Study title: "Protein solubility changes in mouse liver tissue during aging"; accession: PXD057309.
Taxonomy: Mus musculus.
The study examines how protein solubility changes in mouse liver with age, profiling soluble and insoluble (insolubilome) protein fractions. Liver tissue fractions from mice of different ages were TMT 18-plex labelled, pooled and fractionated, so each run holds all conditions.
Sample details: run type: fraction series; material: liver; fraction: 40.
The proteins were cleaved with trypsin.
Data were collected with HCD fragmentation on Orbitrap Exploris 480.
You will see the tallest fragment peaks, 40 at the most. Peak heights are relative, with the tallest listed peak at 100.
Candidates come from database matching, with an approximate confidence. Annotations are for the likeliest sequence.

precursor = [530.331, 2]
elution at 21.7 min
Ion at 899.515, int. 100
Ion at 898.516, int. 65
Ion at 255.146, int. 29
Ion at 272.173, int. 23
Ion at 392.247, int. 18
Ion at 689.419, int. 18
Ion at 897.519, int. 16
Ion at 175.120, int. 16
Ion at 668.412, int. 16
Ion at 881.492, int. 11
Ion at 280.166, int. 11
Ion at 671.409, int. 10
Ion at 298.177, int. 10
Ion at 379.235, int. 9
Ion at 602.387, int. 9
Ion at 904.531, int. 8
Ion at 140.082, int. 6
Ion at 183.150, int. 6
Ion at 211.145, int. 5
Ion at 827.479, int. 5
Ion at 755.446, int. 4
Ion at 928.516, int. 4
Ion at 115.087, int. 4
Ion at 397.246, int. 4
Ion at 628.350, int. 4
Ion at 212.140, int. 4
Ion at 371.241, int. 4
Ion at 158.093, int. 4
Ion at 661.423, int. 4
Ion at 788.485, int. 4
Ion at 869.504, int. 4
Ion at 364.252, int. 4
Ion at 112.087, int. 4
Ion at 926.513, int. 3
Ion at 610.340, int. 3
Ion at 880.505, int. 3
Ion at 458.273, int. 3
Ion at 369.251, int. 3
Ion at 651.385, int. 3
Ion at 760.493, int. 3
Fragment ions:
175.120,y1 +R
272.173,y2 +P
371.241,y3 +V
458.273,y4 +S
668.412,y6 +PL
392.247,b1 +[TMTpro]-S
602.387,b3 +PL
689.419,b4 +S
788.485,b5 +V
158.093,y1-17
255.146,y2-17
651.385,y6-17
671.409,b4-18
364.252,a1
661.423,a4
760.493,a5
280.166,internal PLS-18
298.177,internal PLS
397.246,internal PLSV
112.087,R-17 immonium
Leading candidate: [TMTpro]-SPLSVPR
Probability: 95%
Modifications: a TMTpro tag on the N-terminus
Molecular formula: C41[13C]7H83N11[15N]2O13
Monoisotopic mass: 1058.6409 Da
Bond coverage: 5 of 6
Measured neutral mass: 1058.647 Da